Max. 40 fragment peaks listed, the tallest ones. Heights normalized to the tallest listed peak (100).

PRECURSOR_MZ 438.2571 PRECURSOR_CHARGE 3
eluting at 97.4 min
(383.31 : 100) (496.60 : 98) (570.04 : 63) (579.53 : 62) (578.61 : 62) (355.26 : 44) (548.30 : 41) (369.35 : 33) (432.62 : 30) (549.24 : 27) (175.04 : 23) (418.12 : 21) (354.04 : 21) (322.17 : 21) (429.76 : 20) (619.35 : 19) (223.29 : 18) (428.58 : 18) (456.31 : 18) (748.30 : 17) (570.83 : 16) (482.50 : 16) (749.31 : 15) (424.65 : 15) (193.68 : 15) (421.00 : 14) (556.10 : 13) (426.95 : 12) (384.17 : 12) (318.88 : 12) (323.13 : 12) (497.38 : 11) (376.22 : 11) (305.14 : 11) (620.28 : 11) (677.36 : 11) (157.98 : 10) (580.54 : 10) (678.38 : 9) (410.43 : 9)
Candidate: (tmt)-RSYEIIFR
Estimated probability: 0.99
Modifications: a TMT 6/10/11-plex tag on the N-terminus
Theoretical neutral mass: 1311.7502 Da
Cleavages seen: 6 of 7
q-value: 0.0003
Species: Mus musculus
Precursor neutral mass: 1311.749 Da
Stretches of unproven order: none
Ions assigned:
(383.31 : 100) [b4²⁺] (496.60 : 98) [b6²⁺] (570.04 : 63) [b7²⁺] (579.53 : 62) [none] (578.61 : 62) [none] (355.26 : 44) [none] (548.30 : 41) [y4] (369.35 : 33) [none] (432.62 : 30) [parent-H2O³⁺] (549.24 : 27) [none] (175.04 : 23) [y1] (418.12 : 21) [y3-NH3] (354.04 : 21) [none] (322.17 : 21) [y2] (429.76 : 20) [none] (619.35 : 19) [b3-NH3] (223.29 : 18) [none] (428.58 : 18) [none] (456.31 : 18) [none] (748.30 : 17) [none] (570.83 : 16) [none] (482.50 : 16) [none] (749.31 : 15) [none] (424.65 : 15) [none] (193.68 : 15) [b1²⁺] (421.00 : 14) [y6²⁺] (556.10 : 13) [none] (426.95 : 12) [none] (384.17 : 12) [none] (318.88 : 12) [b3²⁺] (323.13 : 12) [none] (497.38 : 11) [none] (376.22 : 11) [none] (305.14 : 11) [y2-NH3] (620.28 : 11) [none] (677.36 : 11) [y5] (157.98 : 10) [y1-NH3] (580.54 : 10) [none] (678.38 : 9) [none] (410.43 : 9) [none]

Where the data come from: The sample is from Mus musculus. Proteolytic enzyme: trypsin. Run on Orbitrap Fusion Lumos, fragmented with CID. MS2 resolution: low (0.5 m/z tolerance).